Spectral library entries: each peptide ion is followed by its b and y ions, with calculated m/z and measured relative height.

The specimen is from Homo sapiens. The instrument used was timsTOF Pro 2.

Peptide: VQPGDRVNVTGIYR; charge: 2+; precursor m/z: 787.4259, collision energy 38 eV
228.13|38 [b2]
325.19|70 [b3]
497.24|100 [b5]
653.34|59 [b6]
822.45|77 [y7]
1066.56|26 [b10]
1077.62|28 [y9]
1236.67|69 [b12]

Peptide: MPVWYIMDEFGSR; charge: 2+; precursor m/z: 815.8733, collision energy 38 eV
229.10|51 [b2]
319.17|30 [y3]
328.17|29 [b3]
466.24|52 [y4]
514.25|35 [b4]
595.28|49 [y5]
677.31|36 [b5]
710.31|58 [y6]
790.40|20 [b6]
841.35|34 [y7]
921.44|22 [b7]
954.43|100 [y8]
1117.50|31 [y9]
1165.51|13 [b9]
1303.58|36 [y10]
1402.65|38 [y11]

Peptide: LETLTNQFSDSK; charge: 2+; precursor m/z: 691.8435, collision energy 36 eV
243.13|49 [b2]
344.18|96 [b3]
349.17|25 [y3]
436.20|32 [y4]
457.27|39 [b4]
583.27|65 [y5]
711.33|25 [y6]
825.37|100 [y7]
926.42|39 [y8]
1039.51|54 [y9]
1140.55|62 [y10]

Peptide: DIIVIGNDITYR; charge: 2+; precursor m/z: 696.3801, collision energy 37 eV
229.12|41 [b2]
338.18|24 [y2]
342.20|58 [b3]
439.23|18 [y3]
441.27|17 [b4]
552.31|37 [y4]
554.35|27 [b5]
667.34|22 [y5]
781.38|36 [y6]
838.41|100 [y7]
951.49|64 [y8]
953.53|12 [b9]
1050.56|24 [y9]
1163.64|18 [y10]

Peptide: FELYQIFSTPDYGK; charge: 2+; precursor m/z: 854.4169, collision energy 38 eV
390.20|100 [b3]
579.28|80 [y5]
681.32|56 [b5]
767.36|60 [y7]
794.41|57 [b6]
914.43|83 [y8]
941.48|52 [b7]
1027.51|77 [y9]
1028.51|68 [b8]
1155.57|85 [y10]
1318.63|68 [y11]
1431.72|57 [y12]

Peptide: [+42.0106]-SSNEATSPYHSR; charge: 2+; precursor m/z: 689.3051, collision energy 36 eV
262.15|99 [y2]
399.21|100 [y3]
632.25|54 [b6]
746.36|67 [y6]
1116.46|56 [b10]

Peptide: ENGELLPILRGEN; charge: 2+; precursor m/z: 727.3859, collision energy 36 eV
301.11|29 [b3]
430.16|59 [b4]
475.23|27 [y4]
543.24|46 [b5]
588.31|26 [y5]
656.32|42 [b6]
701.39|20 [y6]
798.45|100 [y7]
911.53|55 [y8]
1024.61|15 [y9]
1135.65|36 [b10]
1153.66|38 [y10]
1210.68|37 [y11]

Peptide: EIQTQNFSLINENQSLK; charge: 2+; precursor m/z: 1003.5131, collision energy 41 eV
347.23|16 [y3]
371.19|87 [b3]
472.24|33 [b4]
475.29|71 [y4]
600.30|79 [b5]
714.34|89 [b6]
832.42|77 [y7]
861.41|100 [b7]
945.50|13 [y8]
948.44|36 [b8]
1058.58|31 [y9]
1145.62|86 [y10]
1174.61|76 [b10]
1292.68|83 [y11]
1406.73|16 [y12]
1534.79|69 [y13]

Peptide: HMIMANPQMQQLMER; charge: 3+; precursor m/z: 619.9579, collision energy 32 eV
269.11|40 [b2]
304.16|17 [y2]
382.19|26 [b3]
398.19|80 [b7++]
435.20|39 [y3]
513.23|32 [b4]
548.29|27 [y4]
580.78|68 [y9++]
584.27|42 [b5]
676.34|57 [y5]
698.31|100 [b6]
712.34|41 [b12++]
795.36|12 [b7]
804.40|48 [y6]
923.42|36 [b8]
935.44|51 [y7]
1063.50|31 [y8]
1160.56|32 [y9]

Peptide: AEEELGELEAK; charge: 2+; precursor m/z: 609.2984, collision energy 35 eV
460.28|54 [y4]
589.32|100 [y5]
646.34|45 [y6]
759.42|81 [y7]
871.40|51 [b8]
888.47|29 [y8]
1017.51|47 [y9]

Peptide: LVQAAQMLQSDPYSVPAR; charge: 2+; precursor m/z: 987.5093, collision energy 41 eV
213.16|4 [b2]
341.22|23 [b3]
343.21|100 [y3]
412.26|31 [b4]
442.28|19 [y4]
483.29|21 [b5]
529.31|22 [y5]
611.35|29 [b6]
692.37|13 [y6]
742.39|34 [b7]
789.43|36 [y7]
855.48|25 [b8]
904.45|32 [y8]
983.53|16 [b9]
991.48|11 [y9]
1070.57|19 [b10]
1119.54|17 [y10]
1185.59|9 [b11]
1232.63|13 [y11]
1282.65|10 [b12]
1363.67|7 [y12]
1445.71|4 [b13]
1491.73|8 [y13]
1562.76|4 [y14]
1631.81|10 [b15]
1633.80|2 [y15]

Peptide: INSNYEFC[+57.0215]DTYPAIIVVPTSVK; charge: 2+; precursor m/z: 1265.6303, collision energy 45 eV
531.31|100 [y5]
592.27|100 [b5]
630.38|59 [y6]
729.45|21 [y7]
842.53|66 [y8]
1123.71|93 [y11]
1407.55|49 [b11]